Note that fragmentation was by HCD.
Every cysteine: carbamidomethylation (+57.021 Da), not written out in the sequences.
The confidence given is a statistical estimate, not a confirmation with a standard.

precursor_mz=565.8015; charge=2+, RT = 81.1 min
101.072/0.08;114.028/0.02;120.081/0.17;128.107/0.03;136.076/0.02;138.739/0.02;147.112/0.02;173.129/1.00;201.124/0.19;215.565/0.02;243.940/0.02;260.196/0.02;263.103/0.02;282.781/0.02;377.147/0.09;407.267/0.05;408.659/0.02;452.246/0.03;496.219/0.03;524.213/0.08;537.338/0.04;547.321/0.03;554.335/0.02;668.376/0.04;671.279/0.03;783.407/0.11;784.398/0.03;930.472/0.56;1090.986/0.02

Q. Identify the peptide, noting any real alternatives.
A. {"TVFDNFFIK": 0.99}

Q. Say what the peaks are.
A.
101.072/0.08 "none";114.028/0.02 "none";120.081/0.17 "F immonium";128.107/0.03 "none";136.076/0.02 "none";138.739/0.02 "none";147.112/0.02 "y1";173.129/1.00 "a2";201.124/0.19 "b2";215.565/0.02 "none";243.940/0.02 "none";260.196/0.02 "y2";263.103/0.02 "int. FD";282.781/0.02 "none";377.147/0.09 "int. FDN";407.267/0.05 "y3";408.659/0.02 "none";452.246/0.03 "none";496.219/0.03 "none";524.213/0.08 "int. FDNF";537.338/0.04 "none";547.321/0.03 "none";554.335/0.02 "y4";668.376/0.04 "y5";671.279/0.03 "none";783.407/0.11 "y6";784.398/0.03 "none";930.472/0.56 "y7";1090.986/0.02 "none"

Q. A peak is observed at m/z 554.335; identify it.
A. m/z 554.335 is identified as y4, representing the last 4 residues (FFIK), charge 1+.

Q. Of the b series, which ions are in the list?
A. b2.

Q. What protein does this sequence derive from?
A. DNA-dependent metalloprotease SPRTN (SPRTN, Q9H040), residues 415 to 423.